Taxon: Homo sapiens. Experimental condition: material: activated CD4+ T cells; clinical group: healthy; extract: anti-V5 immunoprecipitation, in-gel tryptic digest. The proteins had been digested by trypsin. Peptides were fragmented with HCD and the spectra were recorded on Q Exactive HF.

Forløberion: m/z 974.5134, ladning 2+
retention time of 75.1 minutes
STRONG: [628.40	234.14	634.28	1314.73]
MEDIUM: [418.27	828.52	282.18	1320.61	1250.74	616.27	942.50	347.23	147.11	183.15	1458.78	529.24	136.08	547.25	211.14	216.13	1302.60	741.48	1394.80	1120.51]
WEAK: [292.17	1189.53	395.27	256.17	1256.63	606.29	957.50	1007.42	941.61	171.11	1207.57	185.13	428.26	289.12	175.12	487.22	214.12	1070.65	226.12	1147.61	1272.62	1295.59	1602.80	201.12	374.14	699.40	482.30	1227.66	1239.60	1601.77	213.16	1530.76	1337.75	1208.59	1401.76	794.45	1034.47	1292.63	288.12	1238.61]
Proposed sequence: [Gln->pyro-Glu]-QSYKGSPM[Oxidation]EISLPIALSK
Reliability: 0.90
Could also be: nothing close
Monoisotopic mass: 1947.0023 Da
Protein: Leukotriene A-4 hydrolase (LTA4H, P09960)
Organism: Homo sapiens
Neutral mass: 1947.012 Da
Residues the ladder does not order: Q1-K4, P7-M8, P13-I14
Assigned peaks:
136.08,imm Y
147.11,y1
183.15,internal LP-CO
185.13,internal IA
201.12,internal IS
211.14,internal LP
216.13,y2-H2O
234.14,y2
282.18,internal PIA
292.17,internal YK
347.23,y3
374.14,internal PM[Oxidation]E
395.27,internal LPIA
418.27,y4
487.22,internal PM[Oxidation]EI
529.24,b5-H2O
547.25,b5
606.29,a6
616.27,b6-H2O
628.40,y6
634.28,b6
741.48,y7
828.52,y8
941.61,y9
1007.42,b9
1070.65,y10
1120.51,b10
1189.53,b11-H2O
1250.74,y12-CH4SO
1302.60,b12-H2O
1314.73,y12
1320.61,b12
1401.76,y13
1458.78,y14
1530.76,b14
1601.77,b15